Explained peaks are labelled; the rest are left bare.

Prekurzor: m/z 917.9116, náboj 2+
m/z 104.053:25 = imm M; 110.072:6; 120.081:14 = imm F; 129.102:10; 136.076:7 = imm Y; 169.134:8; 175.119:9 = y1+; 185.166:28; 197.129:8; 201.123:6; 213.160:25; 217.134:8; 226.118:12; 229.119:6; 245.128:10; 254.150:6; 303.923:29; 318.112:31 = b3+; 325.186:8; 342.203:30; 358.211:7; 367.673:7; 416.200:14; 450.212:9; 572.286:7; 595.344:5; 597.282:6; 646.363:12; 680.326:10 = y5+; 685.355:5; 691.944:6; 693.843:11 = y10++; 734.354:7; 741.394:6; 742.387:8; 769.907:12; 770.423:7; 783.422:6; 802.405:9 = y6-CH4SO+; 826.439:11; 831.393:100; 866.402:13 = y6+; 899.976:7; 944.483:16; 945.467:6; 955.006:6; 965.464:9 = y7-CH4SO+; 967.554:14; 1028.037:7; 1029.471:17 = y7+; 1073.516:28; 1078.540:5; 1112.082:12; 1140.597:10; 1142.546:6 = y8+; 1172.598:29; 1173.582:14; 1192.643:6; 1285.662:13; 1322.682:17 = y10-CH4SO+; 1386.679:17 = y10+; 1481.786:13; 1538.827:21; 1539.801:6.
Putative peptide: ADMMPFLYWNM[Oxidation]MLR [50%]; ADMMPFLYWNMM[Oxidation]LR [50%]
The peaks do not settle the modification site.
Organism: Mus musculus
Measured neutral mass: 1833.809 Da

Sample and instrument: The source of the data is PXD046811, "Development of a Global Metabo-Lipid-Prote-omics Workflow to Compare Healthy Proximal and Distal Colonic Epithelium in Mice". This sample is of Mus musculus origin. Sample conditions: genotype: wild type; health: healthy. Cleavage enzyme: trypsin. Peptides were fragmented with HCD and the spectra were recorded on Q Exactive HF-X.